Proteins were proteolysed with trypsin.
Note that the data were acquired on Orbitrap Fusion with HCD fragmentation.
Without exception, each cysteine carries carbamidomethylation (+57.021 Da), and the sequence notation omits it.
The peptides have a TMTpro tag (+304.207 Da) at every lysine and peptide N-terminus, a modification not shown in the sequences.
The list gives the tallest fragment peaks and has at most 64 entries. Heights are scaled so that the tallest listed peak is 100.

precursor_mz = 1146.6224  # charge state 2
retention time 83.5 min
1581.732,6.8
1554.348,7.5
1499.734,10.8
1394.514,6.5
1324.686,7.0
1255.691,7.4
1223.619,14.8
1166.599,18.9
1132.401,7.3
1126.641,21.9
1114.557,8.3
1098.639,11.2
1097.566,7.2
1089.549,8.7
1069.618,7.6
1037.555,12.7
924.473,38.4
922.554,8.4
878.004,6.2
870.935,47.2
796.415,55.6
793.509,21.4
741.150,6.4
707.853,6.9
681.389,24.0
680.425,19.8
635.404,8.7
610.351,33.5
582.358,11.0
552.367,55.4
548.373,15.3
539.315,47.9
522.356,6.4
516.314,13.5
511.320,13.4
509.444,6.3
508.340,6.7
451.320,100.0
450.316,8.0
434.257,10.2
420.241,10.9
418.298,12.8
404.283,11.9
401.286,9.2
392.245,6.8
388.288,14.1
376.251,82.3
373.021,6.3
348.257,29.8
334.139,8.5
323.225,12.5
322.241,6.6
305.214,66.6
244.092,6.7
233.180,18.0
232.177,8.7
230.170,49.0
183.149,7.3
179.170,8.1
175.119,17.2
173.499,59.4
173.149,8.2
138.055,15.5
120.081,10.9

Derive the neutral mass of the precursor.
2291.230 Da; that is (m/z − 1.00728) times 2.

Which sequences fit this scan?
AYAADQLEGFELQTK 0.99

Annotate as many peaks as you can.
y1 = 451.32, y2 = 552.37, y3 = 680.43, y4 = 793.51, y5 = 922.55, y6 = 1069.62, y7 = 1126.64, y8 = 1255.69, b1 = 376.25, b2 = 539.32, b3 = 610.35, b4 = 681.39, b5 = 796.42, b6 = 924.47, b7 = 1037.56, b8 = 1166.60, b9 = 1223.62, b11 = 1499.73, a1 = 348.26, a2 = 511.32, a3 = 582.36, internal DQ = 244.09, internal EGF = 334.14, F immonium = 120.08, whole tag = 305.21